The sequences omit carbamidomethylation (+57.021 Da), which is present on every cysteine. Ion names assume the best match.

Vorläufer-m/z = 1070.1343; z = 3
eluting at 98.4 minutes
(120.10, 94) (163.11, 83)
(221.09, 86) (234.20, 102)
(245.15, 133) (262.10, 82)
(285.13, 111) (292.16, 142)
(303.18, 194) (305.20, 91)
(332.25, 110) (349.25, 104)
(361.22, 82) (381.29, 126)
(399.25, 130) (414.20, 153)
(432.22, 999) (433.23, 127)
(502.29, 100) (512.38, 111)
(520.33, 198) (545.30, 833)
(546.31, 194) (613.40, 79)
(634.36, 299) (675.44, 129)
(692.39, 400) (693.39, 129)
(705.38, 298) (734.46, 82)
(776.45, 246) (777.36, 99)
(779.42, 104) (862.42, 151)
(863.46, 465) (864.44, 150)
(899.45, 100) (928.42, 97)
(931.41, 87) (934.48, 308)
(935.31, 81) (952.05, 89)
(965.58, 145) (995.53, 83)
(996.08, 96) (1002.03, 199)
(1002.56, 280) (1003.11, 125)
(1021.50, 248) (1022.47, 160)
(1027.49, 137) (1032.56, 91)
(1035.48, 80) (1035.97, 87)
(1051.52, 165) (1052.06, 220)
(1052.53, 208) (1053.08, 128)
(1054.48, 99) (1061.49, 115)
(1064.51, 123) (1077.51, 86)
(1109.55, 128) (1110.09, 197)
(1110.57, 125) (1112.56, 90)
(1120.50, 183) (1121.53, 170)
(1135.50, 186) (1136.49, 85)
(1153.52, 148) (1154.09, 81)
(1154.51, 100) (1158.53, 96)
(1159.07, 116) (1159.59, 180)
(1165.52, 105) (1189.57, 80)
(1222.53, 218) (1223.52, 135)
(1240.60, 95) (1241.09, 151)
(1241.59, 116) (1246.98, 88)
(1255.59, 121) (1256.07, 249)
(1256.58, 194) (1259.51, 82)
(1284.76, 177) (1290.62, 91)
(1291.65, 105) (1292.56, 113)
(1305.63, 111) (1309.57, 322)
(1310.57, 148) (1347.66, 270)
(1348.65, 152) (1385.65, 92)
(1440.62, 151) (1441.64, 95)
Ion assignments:
432.22 → b4
545.30 → b5
863.46 → y9
692.39 → b6
1309.57 → y14
934.48 → y10
634.36 → y6
705.38 → y7
1021.50 → y11
776.45 → y8
1222.53 → y13 or b11-H2O
520.33 → y5
546.31 → b5 isotope
303.18 → b3
1135.50 → y12
414.20 → b4-H2O
862.42 → b8-H2O
1440.62 → y15
864.44 → y9 isotope
1310.57 → y14 isotope
693.39 → b6 isotope
433.23 → b4 isotope
1064.51 → precursor-H2O(3+)
1292.56 → y14-NH3
285.13 → b3-H2O
332.25 → y3-NH3
1291.65 → y14-H2O
779.42 → b7
349.25 → y3
234.20 → y2
502.29 → y5-H2O
899.45 → y18(2+)
1240.60 → b11
1441.64 → y15 isotope
120.10 → immonium F
1136.49 → y12 isotope
935.31 → y10 isotope
1035.48 → y21(2+)
ID: (+43.01)-GSDELFSTCVTNGPFIMSSNSASAANGNDSK, probability 90%
Molecular formula: C130H202N38O53S2 | Calculated monoisotopic mass: 3207.3721 Da | Intensity explained: 50% | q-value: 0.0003 | Species: Homo sapiens

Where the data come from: The sample was sourced from Homo sapiens. The proteins were cleaved with trypsin. MS2 spectra: HCD, acquired on Orbitrap Fusion Lumos. Fragment m/z values are accurate only to about 0.5.